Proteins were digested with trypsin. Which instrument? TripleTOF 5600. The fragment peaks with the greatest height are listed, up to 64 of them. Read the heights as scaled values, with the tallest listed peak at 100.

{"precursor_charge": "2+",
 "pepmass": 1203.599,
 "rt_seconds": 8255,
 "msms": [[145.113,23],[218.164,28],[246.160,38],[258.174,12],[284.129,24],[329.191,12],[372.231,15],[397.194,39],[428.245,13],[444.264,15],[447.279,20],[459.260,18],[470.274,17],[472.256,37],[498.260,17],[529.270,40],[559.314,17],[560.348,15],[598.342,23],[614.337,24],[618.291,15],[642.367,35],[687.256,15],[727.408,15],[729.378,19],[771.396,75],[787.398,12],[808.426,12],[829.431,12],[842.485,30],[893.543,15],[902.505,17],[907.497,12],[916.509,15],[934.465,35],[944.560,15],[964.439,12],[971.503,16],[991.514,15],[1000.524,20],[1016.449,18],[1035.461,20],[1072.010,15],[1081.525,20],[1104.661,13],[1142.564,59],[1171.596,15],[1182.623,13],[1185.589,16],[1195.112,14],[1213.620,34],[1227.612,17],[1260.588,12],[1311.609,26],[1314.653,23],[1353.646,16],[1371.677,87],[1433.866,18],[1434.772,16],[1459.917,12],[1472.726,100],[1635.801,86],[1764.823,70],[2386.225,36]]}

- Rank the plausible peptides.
  [+144.1021]-TPEGLEYTGTAGNELMFIYR [almost certain, 99%]

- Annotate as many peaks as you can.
  218.164 a1, 246.160 b1, 444.264 a3, 472.256 b3, 529.270 b4, 598.342 y4, 642.367 b5, 729.378 y5, 771.396 b6, 934.465 b7, 971.503 y7, 1072.010 y19-H2O++, 1142.564 y9, 1213.620 y10, 1314.653 y11, 1353.646 y12-H2O, 1371.677 y12, 1472.726 y13, 1635.801 y14, 1764.823 y15

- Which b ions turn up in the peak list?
  b1, b3, b4, b5, b6 and b7.